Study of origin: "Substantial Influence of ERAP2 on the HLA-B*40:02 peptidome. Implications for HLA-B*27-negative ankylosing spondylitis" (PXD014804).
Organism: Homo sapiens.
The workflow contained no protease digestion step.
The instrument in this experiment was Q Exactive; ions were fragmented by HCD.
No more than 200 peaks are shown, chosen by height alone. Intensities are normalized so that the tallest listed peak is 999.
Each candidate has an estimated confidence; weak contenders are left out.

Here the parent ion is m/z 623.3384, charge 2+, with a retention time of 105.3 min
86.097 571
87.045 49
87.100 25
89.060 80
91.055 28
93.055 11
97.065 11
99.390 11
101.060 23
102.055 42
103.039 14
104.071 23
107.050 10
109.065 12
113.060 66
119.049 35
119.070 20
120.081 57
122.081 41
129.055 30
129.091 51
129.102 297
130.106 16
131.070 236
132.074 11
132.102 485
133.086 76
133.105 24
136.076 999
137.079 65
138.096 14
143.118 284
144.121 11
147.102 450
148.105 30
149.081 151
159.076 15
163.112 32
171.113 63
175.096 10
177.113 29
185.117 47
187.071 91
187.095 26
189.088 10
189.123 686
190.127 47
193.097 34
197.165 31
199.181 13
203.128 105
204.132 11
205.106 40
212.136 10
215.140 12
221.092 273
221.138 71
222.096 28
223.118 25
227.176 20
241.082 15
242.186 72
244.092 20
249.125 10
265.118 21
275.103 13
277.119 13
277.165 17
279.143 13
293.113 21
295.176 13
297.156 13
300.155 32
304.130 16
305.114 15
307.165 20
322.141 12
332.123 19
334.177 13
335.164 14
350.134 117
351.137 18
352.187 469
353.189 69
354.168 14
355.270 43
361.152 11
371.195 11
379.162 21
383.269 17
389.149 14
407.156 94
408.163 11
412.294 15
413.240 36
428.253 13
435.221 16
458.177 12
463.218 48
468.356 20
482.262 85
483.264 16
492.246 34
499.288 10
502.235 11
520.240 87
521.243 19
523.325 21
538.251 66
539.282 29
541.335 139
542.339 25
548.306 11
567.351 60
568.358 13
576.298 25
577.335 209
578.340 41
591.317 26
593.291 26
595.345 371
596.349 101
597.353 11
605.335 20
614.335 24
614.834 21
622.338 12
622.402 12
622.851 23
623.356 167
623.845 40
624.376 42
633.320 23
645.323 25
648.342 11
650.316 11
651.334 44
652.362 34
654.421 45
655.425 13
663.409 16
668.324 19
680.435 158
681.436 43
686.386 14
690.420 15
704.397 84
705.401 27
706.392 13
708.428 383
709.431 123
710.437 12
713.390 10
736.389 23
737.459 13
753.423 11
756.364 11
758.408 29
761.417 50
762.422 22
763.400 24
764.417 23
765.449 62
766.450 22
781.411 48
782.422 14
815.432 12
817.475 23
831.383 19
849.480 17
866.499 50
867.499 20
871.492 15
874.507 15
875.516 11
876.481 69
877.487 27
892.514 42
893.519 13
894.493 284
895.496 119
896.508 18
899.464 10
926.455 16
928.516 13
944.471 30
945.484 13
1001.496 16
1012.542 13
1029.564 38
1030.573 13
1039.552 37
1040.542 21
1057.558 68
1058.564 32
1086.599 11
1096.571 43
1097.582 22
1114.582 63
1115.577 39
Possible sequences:
1) (pyro)-QELKLIGEYGL: 0.99
Mods: cyclisation to pyroglutamate on the N-terminus | Calculated mass: 1244.6653 Da | Intensity explained: 64% | Bonds covered: 9 of 10 | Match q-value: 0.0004 | Residues whose order the peaks leave open: Q1-E2
Ion assignments: [(136.076, "imm Y"), (189.123, "y2"), (86.097, "imm L/I"), (132.102, "y1"), (352.187, "y3"), (708.428, "b6"), (595.345, "b5"), (894.493, "b8"), (221.092, "YG internal"), (577.335, "b5-18"), (680.435, "a6"), (709.431, "b6 isotope"), (895.496, "b8 isotope"), (350.134, "GEY internal"), (596.349, "b5 isotope"), (407.156, "GEYG internal"), (187.071, "GE internal"), (520.240, "y5-18"), (482.262, "b4"), (242.186, "LK internal"), (353.189, "y3 isotope"), (876.481, "b8-18"), (1057.558, "b9"), (538.251, "y5"), (137.079, "imm Y isotope"), (171.113, "y2-18"), (1114.582, "b10"), (765.449, "b7"), (567.351, "a5"), (866.499, "a8"), (463.218, "y4-18"), (190.127, "y2 isotope"), (651.334, "y6"), (355.270, "LKL internal"), (681.436, "a6 isotope"), (1096.571, "b10-18"), (102.055, "imm E"), (892.514, "y8"), (578.340, "b5-18 isotope"), (1115.577, "b10 isotope"), (1029.564, "a9"), (1039.552, "b9-18"), (413.240, "LIGE internal"), (193.097, "YG-28 internal"), (1058.564, "b9 isotope"), (300.155, "IGE internal"), (222.096, "YG internal isotope"), (877.487, "b8-18 isotope"), (87.100, "imm L/I isotope"), (133.105, "y1 isotope"), (614.335, "parent-18^2+"), (633.320, "y6-18"), (764.417, "y7"), (766.450, "b7 isotope"), (1097.582, "b10-18 isotope"), (293.113, "EY internal"), (265.118, "EY-28 internal"), (614.834, "parent-18^2+ isotope"), (227.176, "LI internal"), (468.356, "LKLI internal"), (867.499, "a8 isotope"), (521.243, "y5-18 isotope"), (332.123, "GEY-18 internal"), (351.137, "GEY internal isotope"), (896.508, "b8 2nd isotope"), (483.264, "b4 isotope"), (159.076, "GE-28 internal"), (690.420, "b6-18"), (241.082, "b2"), (874.507, "y8-18"), (412.294, "KLIG internal"), (354.168, "b3"), (737.459, "a7"), (199.181, "LI-28 internal"), (1030.573, "a9 isotope"), (334.177, "y3-18"), (275.103, "EY-18 internal"), (893.519, "y8 isotope"), (568.358, "a5 isotope"), (710.437, "b6 2nd isotope"), (875.516, "y8-18 isotope"), (408.163, "GEYG internal isotope"), (597.353, "b5 2nd isotope")]